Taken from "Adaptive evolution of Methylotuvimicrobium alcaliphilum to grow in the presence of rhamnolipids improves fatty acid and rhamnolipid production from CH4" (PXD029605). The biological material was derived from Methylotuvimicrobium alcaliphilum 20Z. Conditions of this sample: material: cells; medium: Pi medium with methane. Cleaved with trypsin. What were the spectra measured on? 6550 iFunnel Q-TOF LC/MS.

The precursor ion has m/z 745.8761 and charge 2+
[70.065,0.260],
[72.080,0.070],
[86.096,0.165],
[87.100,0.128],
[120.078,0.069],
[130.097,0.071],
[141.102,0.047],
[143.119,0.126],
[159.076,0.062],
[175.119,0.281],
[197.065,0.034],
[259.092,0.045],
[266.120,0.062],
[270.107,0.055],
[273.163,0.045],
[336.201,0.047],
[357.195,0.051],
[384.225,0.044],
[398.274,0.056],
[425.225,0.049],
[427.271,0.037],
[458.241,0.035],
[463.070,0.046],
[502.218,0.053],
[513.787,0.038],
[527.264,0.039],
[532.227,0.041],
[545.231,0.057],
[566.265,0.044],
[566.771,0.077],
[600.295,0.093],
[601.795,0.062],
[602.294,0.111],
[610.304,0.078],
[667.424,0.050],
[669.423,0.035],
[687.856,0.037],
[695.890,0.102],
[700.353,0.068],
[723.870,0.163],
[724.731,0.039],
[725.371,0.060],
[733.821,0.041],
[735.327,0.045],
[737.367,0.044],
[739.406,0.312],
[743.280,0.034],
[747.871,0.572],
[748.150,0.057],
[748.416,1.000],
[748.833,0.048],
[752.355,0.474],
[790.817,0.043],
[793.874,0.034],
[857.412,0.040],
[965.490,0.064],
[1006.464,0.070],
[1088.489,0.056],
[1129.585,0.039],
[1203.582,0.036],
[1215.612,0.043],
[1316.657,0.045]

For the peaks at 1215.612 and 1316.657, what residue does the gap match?
Gap 101.045: threonine (T), residue mass 101.048.

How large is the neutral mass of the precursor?
With 1.00728 as the proton mass, (m/z − 1.00728) × 2 = 1489.738 Da.

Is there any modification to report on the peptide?
No modification to report.

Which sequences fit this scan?
TGLPVRDPEYSTR (0.90)

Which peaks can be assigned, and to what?
175.12 -> y(1)+, 752.36 -> y(6)+, 610.30 -> y(10)++, 159.08 -> b(2)+, 739.41 -> b(7)+, 965.49 -> b(9)+, 1215.61 -> b(11)+, 1316.66 -> b(12)+, 735.33 -> y(6)-NH3+, 1006.46 -> y(8)-NH3+, 601.80 -> y(10)-NH3++, 737.37 -> prec-NH3++, 70.07 -> imm. P, 72.08 -> imm. V, 86.10 -> imm. L/I

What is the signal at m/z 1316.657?
The identity of the m/z 1316.657 peak is b(12)+: the first 12 residues (TGLPVRDPEYST), charge 1+.

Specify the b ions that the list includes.
b2, b7, b9, b11 and b12.